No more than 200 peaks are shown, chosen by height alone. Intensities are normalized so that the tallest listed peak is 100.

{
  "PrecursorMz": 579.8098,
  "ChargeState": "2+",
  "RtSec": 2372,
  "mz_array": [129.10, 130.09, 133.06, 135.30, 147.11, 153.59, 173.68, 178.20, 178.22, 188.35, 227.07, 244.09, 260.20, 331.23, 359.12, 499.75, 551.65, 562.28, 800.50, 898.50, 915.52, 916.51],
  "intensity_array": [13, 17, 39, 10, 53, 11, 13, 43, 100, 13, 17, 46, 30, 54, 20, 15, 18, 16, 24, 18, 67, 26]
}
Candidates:
  DQDNK[GG]IAIK, 99%
Mods: a diglycine remnant of ubiquitin on K5 | Precursor mass error: +0.9 ppm | Protein match: Catenin delta-1 (CTNND1, O60716) | Observed mass: 1157.605 Da | Stretches of unproven order: D1-Q2, N4-I6
Annotated peaks: 147.11 -> y1, 260.20 -> y2, 331.23 -> y3, 800.50 -> y6, 915.52 -> y7, 244.09 -> b2, 359.12 -> b3, 129.10 -> y1-H2O, 130.09 -> y1-NH3, 898.50 -> y7-NH3, 227.07 -> b2-NH3

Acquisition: Organism: Homo sapiens. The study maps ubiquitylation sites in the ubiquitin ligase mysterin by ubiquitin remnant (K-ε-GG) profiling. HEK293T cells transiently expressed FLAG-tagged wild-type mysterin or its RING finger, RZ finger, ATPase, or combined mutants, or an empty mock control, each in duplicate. Sample conditions: strain: HEK293T; material: cells; genotype: mysterin RING finger mutant (H4014N) overexpression; extract: K-ε-GG ubiquitin remnant peptide enrichment. Proteolytic enzyme: trypsin. The instrument was Orbitrap Fusion Lumos, and the fragmentation method was HCD.